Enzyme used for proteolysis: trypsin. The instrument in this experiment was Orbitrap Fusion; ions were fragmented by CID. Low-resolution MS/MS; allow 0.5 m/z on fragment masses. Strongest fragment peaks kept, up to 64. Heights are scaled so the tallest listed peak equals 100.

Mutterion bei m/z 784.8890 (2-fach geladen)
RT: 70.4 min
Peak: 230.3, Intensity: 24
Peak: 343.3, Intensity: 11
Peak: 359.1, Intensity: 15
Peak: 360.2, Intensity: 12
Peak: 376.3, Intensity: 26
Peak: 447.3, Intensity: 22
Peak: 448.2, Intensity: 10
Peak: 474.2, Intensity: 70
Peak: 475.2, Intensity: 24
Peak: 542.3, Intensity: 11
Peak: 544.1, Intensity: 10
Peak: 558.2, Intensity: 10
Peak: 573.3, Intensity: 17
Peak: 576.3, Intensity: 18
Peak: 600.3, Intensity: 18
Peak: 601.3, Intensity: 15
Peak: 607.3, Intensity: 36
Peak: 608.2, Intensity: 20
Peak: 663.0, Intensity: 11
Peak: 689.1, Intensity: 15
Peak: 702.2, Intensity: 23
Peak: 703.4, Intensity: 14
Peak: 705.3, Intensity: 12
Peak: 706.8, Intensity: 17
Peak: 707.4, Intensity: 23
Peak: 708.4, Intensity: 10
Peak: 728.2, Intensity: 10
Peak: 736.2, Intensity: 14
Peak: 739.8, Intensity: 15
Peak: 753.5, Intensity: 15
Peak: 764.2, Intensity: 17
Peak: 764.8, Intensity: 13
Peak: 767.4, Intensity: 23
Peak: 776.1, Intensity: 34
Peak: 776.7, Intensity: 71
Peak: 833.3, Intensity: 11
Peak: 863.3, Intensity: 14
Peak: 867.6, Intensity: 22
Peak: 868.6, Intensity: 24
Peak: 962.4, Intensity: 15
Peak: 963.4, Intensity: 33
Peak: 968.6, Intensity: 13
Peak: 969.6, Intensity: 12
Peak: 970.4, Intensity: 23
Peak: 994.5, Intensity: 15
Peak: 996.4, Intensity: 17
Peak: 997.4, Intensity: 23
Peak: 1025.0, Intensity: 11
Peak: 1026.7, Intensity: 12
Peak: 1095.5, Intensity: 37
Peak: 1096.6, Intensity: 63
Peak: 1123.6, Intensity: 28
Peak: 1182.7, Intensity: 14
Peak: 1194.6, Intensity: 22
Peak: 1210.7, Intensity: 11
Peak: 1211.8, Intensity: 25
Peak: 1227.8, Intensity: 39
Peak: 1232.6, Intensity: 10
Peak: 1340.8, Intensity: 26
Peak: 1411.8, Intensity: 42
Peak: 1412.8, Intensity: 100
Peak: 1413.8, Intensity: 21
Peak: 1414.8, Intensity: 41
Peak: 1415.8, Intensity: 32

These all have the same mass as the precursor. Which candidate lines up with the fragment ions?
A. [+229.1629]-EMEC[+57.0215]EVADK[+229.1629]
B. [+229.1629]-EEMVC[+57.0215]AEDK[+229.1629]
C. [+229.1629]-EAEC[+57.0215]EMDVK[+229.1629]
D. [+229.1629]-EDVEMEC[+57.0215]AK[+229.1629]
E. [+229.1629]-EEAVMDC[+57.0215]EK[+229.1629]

Choice D, [+229.1629]-EDVEMEC[+57.0215]AK[+229.1629].

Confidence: 99%
Peak identities:
  359.1 b(1)
  376.3 y(1)
  447.3 y(2)
  474.2 b(2)
  475.2 b(2) iso1
  573.3 b(3)
  607.3 y(3)
  702.2 b(4)
  736.2 y(4)
  776.1 precursor-H2O^2
  776.7 precursor-NH3^2
  833.3 b(5)
  962.4 b(6)
  996.4 y(6)
  1095.5 y(7)